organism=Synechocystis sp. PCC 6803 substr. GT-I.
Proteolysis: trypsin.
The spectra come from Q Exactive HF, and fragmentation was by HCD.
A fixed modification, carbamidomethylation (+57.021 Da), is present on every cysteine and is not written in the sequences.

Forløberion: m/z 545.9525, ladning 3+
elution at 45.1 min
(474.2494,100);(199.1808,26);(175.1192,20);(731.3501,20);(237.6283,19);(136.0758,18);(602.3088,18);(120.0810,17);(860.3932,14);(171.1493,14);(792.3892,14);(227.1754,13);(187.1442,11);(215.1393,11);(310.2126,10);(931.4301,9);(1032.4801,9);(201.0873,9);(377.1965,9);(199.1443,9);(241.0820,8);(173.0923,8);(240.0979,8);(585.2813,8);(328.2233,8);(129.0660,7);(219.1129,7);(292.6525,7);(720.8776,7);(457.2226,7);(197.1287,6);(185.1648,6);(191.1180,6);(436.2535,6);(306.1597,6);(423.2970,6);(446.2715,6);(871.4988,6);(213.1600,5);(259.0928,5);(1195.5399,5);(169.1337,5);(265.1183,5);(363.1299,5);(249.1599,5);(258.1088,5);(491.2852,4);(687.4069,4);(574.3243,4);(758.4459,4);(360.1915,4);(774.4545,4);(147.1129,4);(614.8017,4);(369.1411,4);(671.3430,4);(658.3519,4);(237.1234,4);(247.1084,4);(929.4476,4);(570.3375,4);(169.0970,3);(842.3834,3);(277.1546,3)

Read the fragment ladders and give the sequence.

The 3+ precursor at m/z 545.9525 corresponds to a neutral mass of 1634.836 Da.

y series, read from the C-terminus, starting from water plus a proton (19.018):
y1 175.1192: +156.1014 = R
y2 306.1597: +131.0405 = M
y3 377.1965: +71.0368 = A
y4 474.2494: +97.0529 = P
y5 602.3088: +128.0594 = Q
y6 731.3501: +129.0413 = E
y7 860.3932: +129.0431 = E
y8 931.4301: +71.0369 = A
y9 1032.4801: +101.0500 = T
y10 1195.5399: +163.0598 = Y
What is left from the last y ion to MH+: 440.30 = a stretch of undetermined residues

b ions, from the N-terminus, starting at a proton (1.007):
b2 227.1754: +226.1681 = maybe L/I + L/I
b3 328.2233: +101.0479 = T

Joining the ladders at b 328.2233 and y 1195.5399: 113.09 = L/I

That gives [226.1681]TLYTAEEQPAMR; these steps do not settle the rest. Leu and Ile weigh the same, so both are written L.

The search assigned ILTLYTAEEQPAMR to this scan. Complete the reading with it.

- IL: calculated 226.168, observed 226.1681
The whole peptide comes to 1634.834 Da, against 1634.836 measured.

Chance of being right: 0.99
Annotated peaks: immonium Y = 136.0758, internal-PA = 169.0970, internal-TA = 173.0923, y1 = 175.1192, internal-LT-CO = 187.1442, internal-LT-H2O = 197.1287, a2 = 199.1808, internal-AE = 201.0873, internal-LT = 215.1393, b2 = 227.1754, internal-YT-CO = 237.1234, y4++ = 237.6283, internal-EQ-H2O = 240.0979, internal-EE-H2O = 241.0820, internal-YT-H2O = 247.1084, internal-LY-CO = 249.1599, internal-EQ = 258.1088, internal-EE = 259.0928, internal-YT = 265.1183, internal-LY = 277.1546, y2 = 306.1597, b3-H2O = 310.2126, b3 = 328.2233, y3 = 377.1965, b4-H2O = 423.2970, y4-NH3 = 457.2226, y4 = 474.2494, internal-LTLY = 491.2852, y5-NH3 = 585.2813, y5 = 602.3088, b6-H2O = 687.4069, y6 = 731.3501, b7-H2O = 758.4459, y7-H2O = 842.3834, y7 = 860.3932, y8 = 931.4301, y9 = 1032.4801, y10 = 1195.5399